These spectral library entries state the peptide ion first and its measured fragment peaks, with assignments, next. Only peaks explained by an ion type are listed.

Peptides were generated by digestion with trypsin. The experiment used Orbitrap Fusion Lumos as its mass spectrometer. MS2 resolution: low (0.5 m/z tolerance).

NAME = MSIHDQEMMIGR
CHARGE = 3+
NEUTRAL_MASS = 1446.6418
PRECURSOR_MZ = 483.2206
m/z (Th)	Intensity %	assignment
104.19	56	imm M
110.15	100	imm H
157.21	18	y(1)-18
173.19	43	y(3)^2
175.12	43	y(1)
215.21	18	y(2)-17
232.21	39	y(2)
345.32	66	y(3)
476.32	69	y(4)
558.63	35	y(9)^2
607.38	42	y(5)
841.29	22	b(7)
979.49	20	y(8)
Estimated probability: 99%

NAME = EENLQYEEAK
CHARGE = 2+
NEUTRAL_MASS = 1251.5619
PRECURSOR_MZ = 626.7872
m/z (Th)	Intensity %	assignment
102.20	13	a(1)
129.12	53	y(1)-18
147.13	41	y(1)
200.19	28	y(2)-18
218.16	50	y(2)
231.25	42	a(2)
241.15	45	b(2)-18
259.22	29	b(2)
329.29	30	y(3)-18
347.32	28	y(3)
355.18	99	b(3)-18
373.29	19	b(3)
458.39	12	a(4) or y(4)-18
468.27	36	b(4)-18
476.25	28	y(4)
617.75	34	prec-18^2
639.40	100	y(5)
750.45	38	y(6)-17
767.44	53	y(6)
777.53	12	b(6)
880.57	23	y(7)
994.59	23	y(8)
Estimated probability: 99%

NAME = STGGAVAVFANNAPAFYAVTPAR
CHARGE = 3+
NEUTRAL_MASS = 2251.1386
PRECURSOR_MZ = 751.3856
m/z (Th)	Intensity %	assignment
120.09	48	imm F
136.10	23	imm Y
175.14	18	y(1)
189.15	15	b(2)
228.12	13	b(3)-18 or y(2)-18
229.19	17	y(2)-17
343.23	33	y(3)
374.31	16	b(5)
427.24	15	y(4)-17
444.27	43	y(4)
445.35	17	y(4) 13C
455.26	18	b(6)-18
473.22	18	b(6)
543.36	53	y(5)
614.38	62	y(6)
615.37	19	y(6) 13C
643.36	22	b(8)
745.67	12	prec-18^3
777.46	44	y(7)
778.48	18	y(7) 13C
924.49	30	y(8)
925.57	18	y(8) 13C
995.54	21	y(9)
1092.57	100	y(10)
1093.56	59	y(10) 13C
Estimated probability: 99%

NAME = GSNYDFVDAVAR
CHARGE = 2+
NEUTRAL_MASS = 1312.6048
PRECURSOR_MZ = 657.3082
m/z (Th)	Intensity %	assignment
120.16	40	imm F
136.12	90	imm Y
145.19	20	b(2)
175.17	53	y(1)
229.18	16	y(2)-17
231.14	16	a(3)
241.16	22	b(3)-18
246.16	39	y(2)
259.08	36	b(3)
345.32	19	y(3)
416.30	88	y(4)
520.22	22	b(5)-17
531.31	100	y(5)
630.36	82	y(6)
648.58	17	prec-18^2
777.49	86	y(7)
892.44	80	y(8)
1055.53	18	y(9)
Estimated probability: 99%